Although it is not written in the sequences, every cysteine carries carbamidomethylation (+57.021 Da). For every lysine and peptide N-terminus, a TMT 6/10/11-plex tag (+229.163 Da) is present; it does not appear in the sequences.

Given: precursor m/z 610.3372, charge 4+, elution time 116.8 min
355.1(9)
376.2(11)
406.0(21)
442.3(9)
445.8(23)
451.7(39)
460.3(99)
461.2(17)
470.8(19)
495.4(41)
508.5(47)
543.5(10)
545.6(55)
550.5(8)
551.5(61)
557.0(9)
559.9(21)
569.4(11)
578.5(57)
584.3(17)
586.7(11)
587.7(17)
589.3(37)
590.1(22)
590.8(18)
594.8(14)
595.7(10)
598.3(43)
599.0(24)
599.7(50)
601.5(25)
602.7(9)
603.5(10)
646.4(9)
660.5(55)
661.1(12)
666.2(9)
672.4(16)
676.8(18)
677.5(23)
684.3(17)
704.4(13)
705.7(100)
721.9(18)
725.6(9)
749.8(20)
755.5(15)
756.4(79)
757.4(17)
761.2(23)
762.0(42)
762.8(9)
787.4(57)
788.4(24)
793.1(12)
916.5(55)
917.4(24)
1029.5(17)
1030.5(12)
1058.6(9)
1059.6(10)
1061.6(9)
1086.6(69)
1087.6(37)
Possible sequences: {"VLTEDELGHPEKGDAITR": "near certain"}
Mods: only the fixed ones; Formula: C100[13C]8H178N26[15N]2O35; Precursor mass error: -0.9 ppm; Intensity explained: 49%; Cleavages seen: 9 of 17; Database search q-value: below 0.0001; Order not shown by the fragments: V1-L2, T3-E4, H9-P10, K12-D14, A15-R18
Fragment ions: b2 (442.3), y10^3 (451.7), y4 (460.3), y4 iso1 (461.2), y11^3 (470.8), y7^2 (495.4), y12^3 (508.5), y13^3 (551.5), y8^2 (559.9), b10^2 (661.1), b4 (672.4), y10^2 (676.8), y11^2 (705.7), b11^2 (725.6), y12^2 (762.0), b5 (787.4), b5 iso1 (788.4), b6 (916.5), b6 iso1 (917.4), b7 (1029.5), b7 iso1 (1030.5), b8 (1086.6), b8 iso1 (1087.6)

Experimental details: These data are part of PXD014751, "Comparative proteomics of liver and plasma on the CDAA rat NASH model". Sample from Rattus norvegicus. The sample: strain: Han Wistar (RjHan:WI); time: 12 weeks on diet; diet: CDAA and CSAA animals mixed in one TMT plex. Protease for the digest: trypsin. The instrument in this experiment was Orbitrap Fusion Lumos; ions were fragmented by CID. Fragment masses are of low resolution, good to about 0.5 m/z.